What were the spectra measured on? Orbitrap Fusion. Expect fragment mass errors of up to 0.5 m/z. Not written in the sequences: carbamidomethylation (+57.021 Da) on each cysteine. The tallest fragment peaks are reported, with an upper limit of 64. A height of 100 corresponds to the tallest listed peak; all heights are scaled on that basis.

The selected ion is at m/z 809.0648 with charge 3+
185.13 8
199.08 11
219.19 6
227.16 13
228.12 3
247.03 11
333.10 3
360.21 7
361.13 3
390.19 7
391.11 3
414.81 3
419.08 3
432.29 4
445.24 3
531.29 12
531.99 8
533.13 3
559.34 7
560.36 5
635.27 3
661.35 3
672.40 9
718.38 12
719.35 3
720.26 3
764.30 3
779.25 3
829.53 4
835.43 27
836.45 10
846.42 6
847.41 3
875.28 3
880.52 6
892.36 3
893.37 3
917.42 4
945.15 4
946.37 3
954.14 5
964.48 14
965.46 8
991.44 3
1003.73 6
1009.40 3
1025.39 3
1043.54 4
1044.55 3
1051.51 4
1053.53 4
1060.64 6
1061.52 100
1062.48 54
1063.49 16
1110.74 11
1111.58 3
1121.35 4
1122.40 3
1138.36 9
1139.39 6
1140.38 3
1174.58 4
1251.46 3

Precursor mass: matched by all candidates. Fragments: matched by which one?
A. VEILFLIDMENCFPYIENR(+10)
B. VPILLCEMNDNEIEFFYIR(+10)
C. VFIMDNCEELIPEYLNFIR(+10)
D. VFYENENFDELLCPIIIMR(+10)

C (VFIMDNCEELIPEYLNFIR(+10)).

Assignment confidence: secure, 99%
Peak identities: y1+ 185.13, a2+ 219.19, b2+ 247.03, b3+ 360.21, y3+ 445.24, y8++ 531.29, y4+ 559.34, y5+ 672.40, y6+ 835.43, y6+ isotope 836.45, y7+ 964.48, y7+ isotope 965.46, b8+ 1009.40, y8-H2O+ 1043.54, y8+ 1061.52, y8+ isotope 1062.48, b9+ 1138.36, b9+ isotope 1139.39, y9+ 1174.58, b10+ 1251.46